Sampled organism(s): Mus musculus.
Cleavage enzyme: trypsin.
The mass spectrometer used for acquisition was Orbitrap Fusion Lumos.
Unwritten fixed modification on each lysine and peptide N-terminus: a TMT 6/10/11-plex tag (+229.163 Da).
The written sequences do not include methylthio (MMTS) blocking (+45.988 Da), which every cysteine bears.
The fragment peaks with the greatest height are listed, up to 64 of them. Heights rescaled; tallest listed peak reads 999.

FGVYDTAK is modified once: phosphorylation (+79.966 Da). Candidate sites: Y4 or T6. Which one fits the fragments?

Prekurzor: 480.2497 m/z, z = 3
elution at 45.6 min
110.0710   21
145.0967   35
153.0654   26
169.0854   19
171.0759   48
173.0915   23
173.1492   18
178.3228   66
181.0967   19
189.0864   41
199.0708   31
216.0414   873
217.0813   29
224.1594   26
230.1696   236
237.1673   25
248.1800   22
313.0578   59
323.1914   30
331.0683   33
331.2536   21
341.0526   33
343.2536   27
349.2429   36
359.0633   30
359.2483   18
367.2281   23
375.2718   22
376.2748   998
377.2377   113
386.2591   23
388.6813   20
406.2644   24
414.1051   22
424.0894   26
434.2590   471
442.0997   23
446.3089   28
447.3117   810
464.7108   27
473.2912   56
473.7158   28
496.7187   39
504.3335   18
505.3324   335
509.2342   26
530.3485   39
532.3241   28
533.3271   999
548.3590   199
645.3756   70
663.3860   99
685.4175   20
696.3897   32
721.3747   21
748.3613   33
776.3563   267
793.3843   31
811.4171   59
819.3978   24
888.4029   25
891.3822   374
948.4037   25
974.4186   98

The modification resides on Y4; written in full, FGVY(ph)DTAK. The fragment evidence, y3 at 548.3590, b4 at 776.3563 and b5 at 891.3822, agrees with Y4 but not with T6.

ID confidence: almost certain, 99%
Peak assignments: 376.2748 -> y1 +K, 447.3117 -> y2 +A, 224.1594 -> y2++, 548.3590 -> y3 +T, 663.3860 -> y4 +D, 377.2377 -> b1 +F, 434.2590 -> b2 +G, 533.3271 -> b3 +V, 776.3563 -> b4 +Y(ph), 891.3822 -> b5 +D, 359.2483 -> y1-NH3, 530.3485 -> y3-H2O, 645.3756 -> y4-H2O, 323.1914 -> y4-H2O++, 888.4029 -> y5-H2O, 974.4186 -> b6-H2O, 349.2429 -> a1, 406.2644 -> a2, 505.3324 -> a3, 748.3613 -> a4, 145.0967 -> int. TA-CO, 173.0915 -> int. TA, 189.0864 -> int. DT-CO, 199.0708 -> int. DT-H2O, 217.0813 -> int. DT, 331.0683 -> int. Y(ph)D-CO, 359.0633 -> int. Y(ph)D, 216.0414 -> imm. Y(ph), 230.1696 -> intact tag